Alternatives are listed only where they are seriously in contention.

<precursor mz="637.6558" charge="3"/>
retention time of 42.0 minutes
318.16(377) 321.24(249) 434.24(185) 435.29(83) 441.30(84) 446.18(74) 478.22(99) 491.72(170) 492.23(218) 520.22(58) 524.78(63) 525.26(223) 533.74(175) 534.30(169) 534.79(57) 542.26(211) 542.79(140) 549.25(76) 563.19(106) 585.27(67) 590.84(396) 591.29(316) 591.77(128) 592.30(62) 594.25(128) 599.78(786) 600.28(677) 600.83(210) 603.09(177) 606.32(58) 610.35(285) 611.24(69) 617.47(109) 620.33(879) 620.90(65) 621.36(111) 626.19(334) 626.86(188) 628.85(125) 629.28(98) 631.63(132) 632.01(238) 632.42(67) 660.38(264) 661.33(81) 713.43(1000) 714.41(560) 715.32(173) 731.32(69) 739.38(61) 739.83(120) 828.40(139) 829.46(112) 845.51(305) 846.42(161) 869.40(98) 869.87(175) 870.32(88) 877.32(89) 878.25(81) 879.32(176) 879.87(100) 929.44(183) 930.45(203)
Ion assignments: 446.18: y4, 713.43: y7, 828.40: y8, 929.44: y9, 626.19: y13++, 739.38: y15++, 434.24: b1, 660.38: b3, 845.51: b6, 599.78: b9++, 869.40: b15++, 524.78: y10-H2O++, 590.84: b9-H2O++, 542.26: b8++ or y5-NH3, 632.01: precursor-H2O+++, 661.33: b3 M+1, 714.41: y7 M+1, 846.42: b6 M+1
Top hit: (tmtpro)-EPEGGAHTDPGLAAER, near certain
Molecular formula: C74[13C]7H128N22[15N]2O29; Precursor error: +0.1 ppm; Bond coverage: 8 of 15; Neutral mass: 1909.946 Da

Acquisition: The sample was obtained from Streptomyces formicae. The sample: material: whole-cell biomass; medium: SFM agar; time: 5 days growth. The peptides come from proteins digested with trypsin. Instrument: Orbitrap Eclipse; fragmentation: CID. Low-resolution MS/MS; allow 0.5 m/z on fragment masses.